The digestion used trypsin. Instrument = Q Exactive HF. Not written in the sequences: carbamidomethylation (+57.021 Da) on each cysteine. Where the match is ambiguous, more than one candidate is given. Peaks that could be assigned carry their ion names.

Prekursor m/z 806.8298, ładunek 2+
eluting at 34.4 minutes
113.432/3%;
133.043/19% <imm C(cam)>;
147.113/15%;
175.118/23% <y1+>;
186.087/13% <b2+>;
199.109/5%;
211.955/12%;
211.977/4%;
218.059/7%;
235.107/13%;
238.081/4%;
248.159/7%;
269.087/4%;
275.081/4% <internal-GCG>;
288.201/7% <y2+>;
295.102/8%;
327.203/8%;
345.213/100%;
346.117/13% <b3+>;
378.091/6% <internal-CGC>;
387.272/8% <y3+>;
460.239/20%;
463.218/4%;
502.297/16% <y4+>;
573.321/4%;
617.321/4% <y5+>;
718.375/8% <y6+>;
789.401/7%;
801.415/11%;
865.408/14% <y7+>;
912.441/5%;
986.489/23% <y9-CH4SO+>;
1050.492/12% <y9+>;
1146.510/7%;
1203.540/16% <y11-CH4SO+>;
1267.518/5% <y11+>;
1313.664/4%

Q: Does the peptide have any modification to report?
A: Yes, it bears oxidation on M8.

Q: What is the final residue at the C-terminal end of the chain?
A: Arginine, R.

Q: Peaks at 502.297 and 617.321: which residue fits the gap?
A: The match is aspartate (D): gap 115.024, residue mass 115.027.

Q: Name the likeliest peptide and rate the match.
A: ANCGCGQM(ox)TDDVIR
ID confidence: very high, 99%

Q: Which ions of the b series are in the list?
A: b2 and b3.

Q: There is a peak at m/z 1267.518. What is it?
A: It is y11+ at m/z 1267.518: the last 11 residues (GCGQMTDDVIR), charge 1+.